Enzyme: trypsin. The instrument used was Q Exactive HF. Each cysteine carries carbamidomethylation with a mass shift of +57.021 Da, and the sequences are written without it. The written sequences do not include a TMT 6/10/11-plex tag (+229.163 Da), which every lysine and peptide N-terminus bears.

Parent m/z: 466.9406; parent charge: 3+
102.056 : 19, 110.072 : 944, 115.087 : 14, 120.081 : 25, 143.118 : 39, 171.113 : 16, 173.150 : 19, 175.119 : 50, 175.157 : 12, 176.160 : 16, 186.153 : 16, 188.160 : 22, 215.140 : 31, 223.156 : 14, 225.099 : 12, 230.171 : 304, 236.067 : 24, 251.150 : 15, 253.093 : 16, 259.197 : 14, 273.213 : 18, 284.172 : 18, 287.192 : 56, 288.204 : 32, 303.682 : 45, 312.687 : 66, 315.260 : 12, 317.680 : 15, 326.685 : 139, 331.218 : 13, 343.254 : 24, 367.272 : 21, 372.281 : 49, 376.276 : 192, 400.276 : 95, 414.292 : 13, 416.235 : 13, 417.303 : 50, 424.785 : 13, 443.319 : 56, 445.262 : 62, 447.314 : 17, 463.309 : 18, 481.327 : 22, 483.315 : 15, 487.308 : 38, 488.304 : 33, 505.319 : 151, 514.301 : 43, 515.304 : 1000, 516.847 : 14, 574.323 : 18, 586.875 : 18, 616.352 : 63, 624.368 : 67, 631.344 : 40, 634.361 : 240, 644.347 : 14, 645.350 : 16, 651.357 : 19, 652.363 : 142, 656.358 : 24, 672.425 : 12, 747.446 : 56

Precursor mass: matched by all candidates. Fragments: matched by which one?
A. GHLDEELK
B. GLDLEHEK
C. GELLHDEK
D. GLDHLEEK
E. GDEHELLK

D
b and y ions with a match: 5 for A, 5 for B, 4 for C, 9 for D and 2 for E.

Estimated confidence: 99%
Ions assigned:
102.056,imm(E)
110.072,imm(H)
223.156,int(HL-CO)
225.099,int(DH-CO)
230.171,whole tag
251.150,int(HL)
253.093,int(DH)
259.197,a1
287.192,b1
326.685,b4(2+)
372.281,a2
376.276,y1
400.276,b2
487.308,a3
505.319,y2
515.304,b3
616.352,y3-H2O
624.368,a4
634.361,y3
652.363,b4
747.446,y4